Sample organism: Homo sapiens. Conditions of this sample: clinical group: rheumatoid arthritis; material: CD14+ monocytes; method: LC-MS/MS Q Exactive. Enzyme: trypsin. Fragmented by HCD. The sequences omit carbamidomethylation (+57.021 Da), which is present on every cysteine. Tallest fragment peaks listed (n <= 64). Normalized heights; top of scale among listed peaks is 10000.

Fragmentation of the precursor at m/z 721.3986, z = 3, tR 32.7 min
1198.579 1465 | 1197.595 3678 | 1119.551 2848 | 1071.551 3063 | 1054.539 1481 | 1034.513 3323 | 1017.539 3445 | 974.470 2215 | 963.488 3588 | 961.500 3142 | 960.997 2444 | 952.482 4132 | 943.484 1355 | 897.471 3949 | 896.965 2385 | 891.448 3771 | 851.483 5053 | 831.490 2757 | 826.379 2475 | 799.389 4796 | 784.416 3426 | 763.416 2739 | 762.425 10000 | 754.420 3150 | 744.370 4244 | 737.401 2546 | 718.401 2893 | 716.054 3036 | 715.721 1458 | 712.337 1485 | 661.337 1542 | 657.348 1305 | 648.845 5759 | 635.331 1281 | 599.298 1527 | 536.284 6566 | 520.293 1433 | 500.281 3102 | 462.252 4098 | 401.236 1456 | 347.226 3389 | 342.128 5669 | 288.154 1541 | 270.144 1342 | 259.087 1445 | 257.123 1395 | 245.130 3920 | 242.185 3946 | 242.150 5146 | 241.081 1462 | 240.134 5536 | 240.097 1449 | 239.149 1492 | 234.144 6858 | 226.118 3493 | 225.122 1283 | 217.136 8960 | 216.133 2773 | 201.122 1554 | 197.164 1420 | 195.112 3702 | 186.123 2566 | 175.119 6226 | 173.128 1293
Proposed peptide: KLQGEVEKYQQLQKDLSK, very strong, 99%
Modified residues: none; Molecular formula: C95H160N26O31; Calculated monoisotopic mass: 2161.1743 Da; Precursor mass error: -0.1 ppm; Intensity explained: 30%; Order not shown by the fragments: G4-V6, K8-Q11, Q13-K14, S17-K18
What each peak is:
y2	234.144
y3	347.226
y4	462.252
y6	718.401
y7	831.490
y12++	754.420
y15++	896.965
y16++	960.997
y17++	1017.539
b2	242.185
b7	784.416
y2-H2O	216.133
y16-NH3++	952.482
b5-NH3++	270.144
b11-H2O++	657.348
p-NH3+++	715.721
p-NH3+++ isotope	716.054
y15++ isotope	897.471
y16++ isotope	961.500